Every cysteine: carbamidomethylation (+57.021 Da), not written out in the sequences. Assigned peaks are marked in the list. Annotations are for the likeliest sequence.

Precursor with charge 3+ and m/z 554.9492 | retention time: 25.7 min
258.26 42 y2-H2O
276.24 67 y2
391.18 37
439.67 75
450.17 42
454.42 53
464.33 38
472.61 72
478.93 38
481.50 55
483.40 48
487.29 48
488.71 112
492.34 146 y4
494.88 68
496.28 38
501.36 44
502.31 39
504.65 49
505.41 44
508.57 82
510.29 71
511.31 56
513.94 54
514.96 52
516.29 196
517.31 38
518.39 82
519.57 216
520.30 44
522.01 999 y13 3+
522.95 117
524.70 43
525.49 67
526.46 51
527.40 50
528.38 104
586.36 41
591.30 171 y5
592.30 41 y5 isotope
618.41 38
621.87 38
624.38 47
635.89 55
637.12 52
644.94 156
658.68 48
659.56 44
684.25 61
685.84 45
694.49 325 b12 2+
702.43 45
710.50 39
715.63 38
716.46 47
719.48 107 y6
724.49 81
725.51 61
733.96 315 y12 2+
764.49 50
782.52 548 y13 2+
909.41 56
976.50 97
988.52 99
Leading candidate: VPVKNENYQVTDEK (confident)
Calculated monoisotopic mass: 1661.8261 Da
Matched intensity: 44%
Backbone bonds with an ion: 6 of 13
Protein: Alpha-mannosidase (LManV, Q9VLI0)
Position in protein: 498-511
Organism: Drosophila melanogaster
Order taken from the database: V3-Y8, T11-D12, E13-K14

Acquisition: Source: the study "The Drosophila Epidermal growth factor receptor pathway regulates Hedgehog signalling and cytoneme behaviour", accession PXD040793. Biological source: Drosophila melanogaster. Sample conditions: material: whole larvae; genotype: act-Gal4, Gal80ts > UAS-Ihog-RFP; treatment: RFP-Trap pull-down of Ihog-RFP; time: 18 h transgene expression; extract: RFP-Trap immunoprecipitate. Enzyme: trypsin. The mass spectrometer used was LTQ Orbitrap Velos, with CID as the fragmentation method. Fragment m/z values are accurate only to about 0.5.